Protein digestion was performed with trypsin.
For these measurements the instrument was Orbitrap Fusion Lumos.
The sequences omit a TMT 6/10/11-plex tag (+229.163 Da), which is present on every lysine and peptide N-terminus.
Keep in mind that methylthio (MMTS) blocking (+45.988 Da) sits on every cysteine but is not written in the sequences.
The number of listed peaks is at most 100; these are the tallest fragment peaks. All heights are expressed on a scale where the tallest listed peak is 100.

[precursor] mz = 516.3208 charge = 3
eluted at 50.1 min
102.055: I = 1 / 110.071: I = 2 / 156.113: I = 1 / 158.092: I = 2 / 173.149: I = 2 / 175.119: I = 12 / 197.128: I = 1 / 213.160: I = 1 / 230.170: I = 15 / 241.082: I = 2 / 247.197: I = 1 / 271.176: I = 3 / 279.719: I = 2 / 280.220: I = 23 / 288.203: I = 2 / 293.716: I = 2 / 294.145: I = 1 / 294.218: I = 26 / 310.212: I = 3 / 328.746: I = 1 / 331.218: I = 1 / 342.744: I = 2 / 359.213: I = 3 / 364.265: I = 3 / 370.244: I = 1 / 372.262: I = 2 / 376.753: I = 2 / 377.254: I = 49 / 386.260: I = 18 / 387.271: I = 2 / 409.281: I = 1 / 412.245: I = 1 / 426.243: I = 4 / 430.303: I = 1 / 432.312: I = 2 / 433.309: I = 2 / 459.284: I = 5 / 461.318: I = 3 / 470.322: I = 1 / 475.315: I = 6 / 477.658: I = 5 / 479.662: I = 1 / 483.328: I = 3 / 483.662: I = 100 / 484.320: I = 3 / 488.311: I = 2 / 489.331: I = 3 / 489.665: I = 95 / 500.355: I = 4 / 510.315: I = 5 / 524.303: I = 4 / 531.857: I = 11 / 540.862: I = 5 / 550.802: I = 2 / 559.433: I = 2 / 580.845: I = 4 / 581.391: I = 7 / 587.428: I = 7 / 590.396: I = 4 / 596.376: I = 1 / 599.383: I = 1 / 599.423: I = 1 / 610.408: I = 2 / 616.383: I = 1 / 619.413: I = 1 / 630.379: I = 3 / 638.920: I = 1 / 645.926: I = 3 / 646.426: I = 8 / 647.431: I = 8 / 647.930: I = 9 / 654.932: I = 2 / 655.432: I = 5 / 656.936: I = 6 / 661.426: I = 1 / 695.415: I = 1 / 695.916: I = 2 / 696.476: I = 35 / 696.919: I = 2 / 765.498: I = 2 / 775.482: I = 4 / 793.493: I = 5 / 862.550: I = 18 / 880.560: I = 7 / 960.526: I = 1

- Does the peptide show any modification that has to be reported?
  Yes. Mods: phosphorylation on S3.

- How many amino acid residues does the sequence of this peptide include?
  Residues: 9.

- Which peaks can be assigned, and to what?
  [(175.119, "y1"), (288.203, "y2"), (387.271, "y3"), (500.355, "y4"), (599.423, "y5"), (696.476, "y6"), (960.526, "y8"), (587.428, "b1"), (294.218, "b1^2"), (342.744, "b2^2"), (426.243, "b3^2"), (524.303, "b5^2"), (580.845, "b6^2"), (630.379, "b7^2"), (158.092, "y1-17"), (271.176, "y2-17"), (370.244, "y3-17"), (483.328, "y4-17"), (765.498, "y7-98"), (862.550, "y8-98"), (377.254, "b3-98^2"), (475.315, "b5-98^2"), (531.857, "b6-98^2"), (581.391, "b7-98^2"), (559.433, "a1"), (483.662, "p-98^3"), (510.315, "p-18^3"), (197.128, "internal PV"), (213.160, "internal VL"), (310.212, "internal PVL"), (409.281, "internal PVLV"), (230.170, "intact tag")]

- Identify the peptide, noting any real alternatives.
  KPS[Phospho]PVLVLR - 99%

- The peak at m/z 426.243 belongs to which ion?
  That's b3^2 at m/z 426.243, in other words the first 3 residues (KPS), charge 2+.

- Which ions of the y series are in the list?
  y1, y2, y3, y4, y5, y6 and y8.

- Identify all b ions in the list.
  b1, b2, b3, b5, b6 and b7.

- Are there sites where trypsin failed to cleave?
  No missed cleavages.